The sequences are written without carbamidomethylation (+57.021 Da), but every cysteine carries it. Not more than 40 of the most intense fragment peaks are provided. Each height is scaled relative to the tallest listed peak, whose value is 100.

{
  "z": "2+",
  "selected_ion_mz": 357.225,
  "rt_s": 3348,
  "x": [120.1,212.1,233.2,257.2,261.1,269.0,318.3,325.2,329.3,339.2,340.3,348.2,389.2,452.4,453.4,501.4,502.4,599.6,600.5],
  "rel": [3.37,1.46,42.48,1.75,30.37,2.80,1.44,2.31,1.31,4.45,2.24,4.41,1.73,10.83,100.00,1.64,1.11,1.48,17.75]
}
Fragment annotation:
m/z 212.1: y2
m/z 325.2: y3
m/z 453.4: y5
m/z 600.5: y6
m/z 261.1: b2
m/z 389.2: b4
m/z 233.2: a2
m/z 348.2: precursor-H2O^2
m/z 120.1: Imm-F
ID: LFGAIGK(+8)
How sure: very high
Also possible: none
Modifications: a heavy SILAC label on K7 | Share of listed intensity explained: 88% | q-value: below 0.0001 | Taxon: Staphylococcus aureus

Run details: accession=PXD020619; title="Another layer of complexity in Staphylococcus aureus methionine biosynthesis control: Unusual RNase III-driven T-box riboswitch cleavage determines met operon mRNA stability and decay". The sample was prepared from Staphylococcus aureus subsp. aureus str. Newman. Digestion enzyme: trypsin. Fragmentation by CID. Fragment tolerance: 0.5 m/z.